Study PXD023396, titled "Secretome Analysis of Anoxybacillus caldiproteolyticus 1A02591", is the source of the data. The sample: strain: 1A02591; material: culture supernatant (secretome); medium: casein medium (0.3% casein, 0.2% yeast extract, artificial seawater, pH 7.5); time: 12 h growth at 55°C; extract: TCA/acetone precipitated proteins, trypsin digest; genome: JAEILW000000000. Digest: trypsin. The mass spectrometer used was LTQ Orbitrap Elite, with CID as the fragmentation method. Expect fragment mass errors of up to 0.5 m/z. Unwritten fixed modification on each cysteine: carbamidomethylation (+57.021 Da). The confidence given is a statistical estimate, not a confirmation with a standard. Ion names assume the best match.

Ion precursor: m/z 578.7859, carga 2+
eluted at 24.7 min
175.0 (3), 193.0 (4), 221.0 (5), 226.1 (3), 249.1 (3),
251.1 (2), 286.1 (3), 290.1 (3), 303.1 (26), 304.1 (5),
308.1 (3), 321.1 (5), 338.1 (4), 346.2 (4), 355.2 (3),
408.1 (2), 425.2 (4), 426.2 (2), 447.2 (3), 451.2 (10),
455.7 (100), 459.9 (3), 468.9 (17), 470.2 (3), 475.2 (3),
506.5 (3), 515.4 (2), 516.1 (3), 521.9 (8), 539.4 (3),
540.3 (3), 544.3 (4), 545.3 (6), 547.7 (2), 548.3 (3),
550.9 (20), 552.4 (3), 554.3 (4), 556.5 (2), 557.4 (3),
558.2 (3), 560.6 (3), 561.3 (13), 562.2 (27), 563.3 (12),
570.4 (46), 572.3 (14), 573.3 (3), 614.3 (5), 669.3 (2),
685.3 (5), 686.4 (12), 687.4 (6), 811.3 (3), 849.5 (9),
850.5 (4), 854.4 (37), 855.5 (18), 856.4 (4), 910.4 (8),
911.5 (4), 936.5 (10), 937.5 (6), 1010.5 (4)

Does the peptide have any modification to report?
Nope.

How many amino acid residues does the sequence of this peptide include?
Residues: 10.

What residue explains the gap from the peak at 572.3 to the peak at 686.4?
The gap comes to 114.1. The residue that fits is asparagine (N), residue mass 114.0.

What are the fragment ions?
a2 (193.0), b2 (221.0), b3-H2O (290.1), b3 (308.1), y3 (346.2), y7^2 (425.2), y8^2 (468.9), y4 (475.2), y5-H2O (554.3), y5 (572.3), y5 iso1 (573.3), y6-NH3 (669.3), y6 (686.4), y6 iso1 (687.4), b7 (811.3), y7 (849.5), y7 iso1 (850.5), y8 (936.5), y8 iso1 (937.5), b9 (1010.5)

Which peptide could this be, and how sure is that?
GYSYNPEKAK
ID confidence: 0.99